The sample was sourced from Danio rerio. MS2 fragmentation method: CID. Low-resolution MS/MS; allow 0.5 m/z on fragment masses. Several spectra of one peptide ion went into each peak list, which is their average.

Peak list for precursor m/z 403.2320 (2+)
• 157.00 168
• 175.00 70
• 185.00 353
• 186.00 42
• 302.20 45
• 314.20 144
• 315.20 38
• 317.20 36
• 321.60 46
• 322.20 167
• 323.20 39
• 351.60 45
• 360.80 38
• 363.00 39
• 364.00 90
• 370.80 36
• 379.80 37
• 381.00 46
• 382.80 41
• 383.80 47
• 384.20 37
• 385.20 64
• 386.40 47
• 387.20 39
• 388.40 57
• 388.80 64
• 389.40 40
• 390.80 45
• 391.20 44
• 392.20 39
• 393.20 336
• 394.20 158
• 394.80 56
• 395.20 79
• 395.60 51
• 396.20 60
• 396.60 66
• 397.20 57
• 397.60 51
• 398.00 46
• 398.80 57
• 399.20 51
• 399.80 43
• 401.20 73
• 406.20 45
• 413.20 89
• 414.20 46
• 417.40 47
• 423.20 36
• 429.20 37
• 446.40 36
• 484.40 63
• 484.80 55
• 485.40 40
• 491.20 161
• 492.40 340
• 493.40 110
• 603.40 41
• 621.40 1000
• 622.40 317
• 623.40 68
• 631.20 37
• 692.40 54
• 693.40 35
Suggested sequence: LAEVAFR
Reliability: near certain, 99%
Modified residues: none; Explained intensity: 55%; Bond coverage: 6 of 6; Residues the ladder does not order: none
Identified fragments: 175.00 y1 | 322.20 y2 | 393.20 y3 | 492.40 y4 | 621.40 y5 | 692.40 y6 | 185.00 b2 | 314.20 b3 | 413.20 b4 | 484.40 b5 | 157.00 a2 or y1-H2O | 493.40 y4 isotope | 622.40 y5 isotope